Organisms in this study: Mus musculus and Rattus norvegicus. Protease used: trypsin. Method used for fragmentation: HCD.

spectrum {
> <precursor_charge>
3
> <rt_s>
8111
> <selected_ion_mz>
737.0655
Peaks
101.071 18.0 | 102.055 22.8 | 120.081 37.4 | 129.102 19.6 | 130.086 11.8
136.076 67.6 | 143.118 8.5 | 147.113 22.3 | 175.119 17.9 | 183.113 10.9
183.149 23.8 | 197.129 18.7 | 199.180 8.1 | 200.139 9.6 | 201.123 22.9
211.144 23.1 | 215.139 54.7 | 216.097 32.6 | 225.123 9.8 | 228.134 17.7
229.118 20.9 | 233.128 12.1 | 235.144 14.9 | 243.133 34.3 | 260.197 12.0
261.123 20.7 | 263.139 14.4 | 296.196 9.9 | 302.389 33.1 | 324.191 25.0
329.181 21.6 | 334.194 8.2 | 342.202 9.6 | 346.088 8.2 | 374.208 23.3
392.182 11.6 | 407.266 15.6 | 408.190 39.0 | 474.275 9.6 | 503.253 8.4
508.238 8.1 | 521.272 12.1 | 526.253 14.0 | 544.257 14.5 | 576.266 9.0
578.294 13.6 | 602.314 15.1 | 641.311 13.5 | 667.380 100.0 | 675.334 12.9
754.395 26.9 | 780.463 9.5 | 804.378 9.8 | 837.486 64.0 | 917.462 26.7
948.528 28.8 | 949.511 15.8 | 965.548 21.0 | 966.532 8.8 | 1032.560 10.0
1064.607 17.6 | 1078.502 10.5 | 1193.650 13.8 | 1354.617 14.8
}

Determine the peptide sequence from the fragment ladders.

The precursor m/z of 737.0655 at charge 3+ translates to a neutral mass of 2208.175 Da.

Beginning at water plus a proton (19.018), read the y ions from the C-terminus:
y1 147.113: +128.095 = K
y2 260.197: +113.084 = L/I
y3 407.266: +147.069 = F
y5 667.380: +260.114 = a gap that fits L/I + M(+15.99), or P + Y (order open)
y6 780.463: +113.083 = L/I
y7 837.486: +57.023 = G
y8 965.548: +128.062 = Q
y9 1064.607: +99.059 = V
y10 1193.650: +129.043 = E
Delta (MH+ - last y): 1015.53 = an unassigned stretch

b ladder as read from the N-terminus, with a proton (1.007) as the base:
b2 243.133: +242.126 = a gap that fits E + L/I, or K + N (order open)
b3 342.202: +99.069 = V
b5 544.257: +202.055 = a gap that fits D + S (order open)
b6 641.311: +97.054 = P
b7 754.395: +113.084 = L/I
b8 917.462: +163.067 = Y

Given the precursor mass, the b ion at 917.462 and the y ion at 1193.650 break bonds that are 99.08 apart: V

That gives [242.126]V[202.055]PLYVEVQGL[260.114]FLK; these steps do not settle the rest. I and L are not distinguished.

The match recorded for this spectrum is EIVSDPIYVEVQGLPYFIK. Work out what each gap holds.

EI weighs 242.127, for the gap of 242.126.
SD weighs 202.059, for the gap of 202.055.
PY weighs 260.116, for the gap of 260.114.
Peptide mass: 2208.172 Da (calculated).

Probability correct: 99%
Peak identities: 147.113 [y1]; 260.197 [y2]; 407.266 [y3]; 667.380 [y5]; 334.194 [y5^2+]; 780.463 [y6]; 837.486 [y7]; 965.548 [y8]; 1064.607 [y9]; 1193.650 [y10]; 243.133 [b2]; 342.202 [b3]; 544.257 [b5]; 641.311 [b6]; 754.395 [b7]; 917.462 [b8]; 129.102 [y1-H2O]; 130.086 [y1-NH3]; 948.528 [y8-NH3]; 225.123 [b2-H2O]; 324.191 [b3-H2O]; 526.253 [b5-H2O]; 102.055 [a1]; 215.139 [a2]; 183.149 [int. PI-CO]; 200.139 [int. VQ-CO]; 201.123 [int. VE-CO]; 211.144 [int. PI]; 228.134 [int. VQ]; 229.118 [int. VE]; 233.128 [int. PY-CO]; 235.144 [int. YV-CO]; 261.123 [int. PY]; 263.139 [int. YV]; 374.208 [int. PIY]; 392.182 [int. YVE]; 408.190 [int. PYF]; 521.272 [int. LPYF]; 602.314 [int. PIYVE]; 101.071 [Imm-Q]; 120.081 [Imm-F]; 136.076 [Imm-Y]